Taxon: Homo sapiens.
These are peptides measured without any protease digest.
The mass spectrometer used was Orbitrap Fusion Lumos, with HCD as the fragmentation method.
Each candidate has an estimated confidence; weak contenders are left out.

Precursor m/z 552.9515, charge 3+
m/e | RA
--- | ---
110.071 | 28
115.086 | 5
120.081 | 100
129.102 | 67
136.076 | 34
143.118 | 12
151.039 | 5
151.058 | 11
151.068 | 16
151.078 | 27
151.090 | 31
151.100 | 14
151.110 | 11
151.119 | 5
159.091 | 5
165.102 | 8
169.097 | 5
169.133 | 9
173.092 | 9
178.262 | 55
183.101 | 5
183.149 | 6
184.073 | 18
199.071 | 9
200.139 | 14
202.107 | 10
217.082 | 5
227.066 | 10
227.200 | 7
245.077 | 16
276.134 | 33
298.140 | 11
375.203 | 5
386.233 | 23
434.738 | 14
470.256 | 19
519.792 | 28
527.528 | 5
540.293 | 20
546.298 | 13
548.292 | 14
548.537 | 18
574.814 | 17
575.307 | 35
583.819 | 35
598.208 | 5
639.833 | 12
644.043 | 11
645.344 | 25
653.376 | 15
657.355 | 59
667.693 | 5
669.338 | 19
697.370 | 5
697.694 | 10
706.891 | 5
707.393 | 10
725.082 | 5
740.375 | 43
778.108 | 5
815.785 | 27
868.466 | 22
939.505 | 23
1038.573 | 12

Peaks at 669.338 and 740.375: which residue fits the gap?
For a gap of 71.037, the match is alanine (A), with residue mass 71.037.

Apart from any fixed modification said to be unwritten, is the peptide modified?
The answer is no.

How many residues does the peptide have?
It has 14 residues.

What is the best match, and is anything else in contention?
EDVFQVAKAEFRAF
Estimated confidence: 99%
Other candidates: none

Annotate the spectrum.
120.081 is F immonium; 657.355 is y11++; 740.375 is y6; 575.307 is y10-NH3++; 583.819 is y10++; 276.134 is FQ internal; 519.792 is y9++; 939.505 is y8; 868.466 is y7; 540.293 is y4; 669.338 is y5; 470.256 is y8++; 574.814 is y10-H2O++; 245.077 is b2; 200.139 is AK internal; 434.738 is y7++; 1038.573 is y9; 227.066 is b2-H2O; 375.203 is VFQ internal; 706.891 is y12++; 217.082 is a2

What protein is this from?
Macrophage-expressed gene 1 protein (MPEG1, Q2M385), residues 450 to 463.